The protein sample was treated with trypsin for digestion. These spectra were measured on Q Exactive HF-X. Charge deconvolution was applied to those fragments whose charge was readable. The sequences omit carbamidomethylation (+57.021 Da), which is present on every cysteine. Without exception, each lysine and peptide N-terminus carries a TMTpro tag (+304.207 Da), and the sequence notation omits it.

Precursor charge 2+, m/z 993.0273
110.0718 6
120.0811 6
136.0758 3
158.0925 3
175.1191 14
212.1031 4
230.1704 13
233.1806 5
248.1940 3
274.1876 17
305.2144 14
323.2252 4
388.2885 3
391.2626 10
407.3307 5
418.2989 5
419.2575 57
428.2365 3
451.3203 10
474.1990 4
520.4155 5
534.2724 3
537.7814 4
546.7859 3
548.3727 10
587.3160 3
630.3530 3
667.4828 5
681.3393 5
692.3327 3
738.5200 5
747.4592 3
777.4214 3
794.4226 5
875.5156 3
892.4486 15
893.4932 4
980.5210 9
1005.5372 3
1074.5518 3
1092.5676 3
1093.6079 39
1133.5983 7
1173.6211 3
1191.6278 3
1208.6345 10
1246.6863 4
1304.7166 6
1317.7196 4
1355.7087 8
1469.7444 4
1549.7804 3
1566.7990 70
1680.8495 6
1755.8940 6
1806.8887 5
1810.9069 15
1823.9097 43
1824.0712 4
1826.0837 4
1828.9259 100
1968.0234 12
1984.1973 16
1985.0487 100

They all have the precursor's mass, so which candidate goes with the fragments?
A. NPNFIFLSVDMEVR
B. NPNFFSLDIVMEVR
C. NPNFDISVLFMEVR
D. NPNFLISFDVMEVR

Candidate C: NPNFDISVLFMEVR. Matched fragment ions of the b and y series: 11 for A, 11 for B, 20 for C and 11 for D.

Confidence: 99%
Fragment ions: {"1985.0487": "parent", "1566.7990": "y13", "419.2575": "b1", "1093.6079": "y9", "274.1876": "y2", "892.4486": "b5", "175.1191": "y1", "305.2144": "tag ion", "1208.6345": "y10", "391.2626": "a1", "980.5210": "y8", "1355.7087": "y11", "1304.7166": "b9", "120.0811": "imm. F", "794.4226": "y6", "681.3393": "y5", "1469.7444": "y12", "474.1990": "int. PNFD", "212.1031": "int. PN", "893.4932": "y7", "630.3530": "b3", "1191.6278": "b8", "777.4214": "b4", "1005.5372": "b6", "1173.6211": "b8-H2O", "1074.5518": "b7-H2O", "534.2724": "y4", "158.0925": "y1-NH3", "1092.5676": "b7", "1549.7804": "y13-NH3"}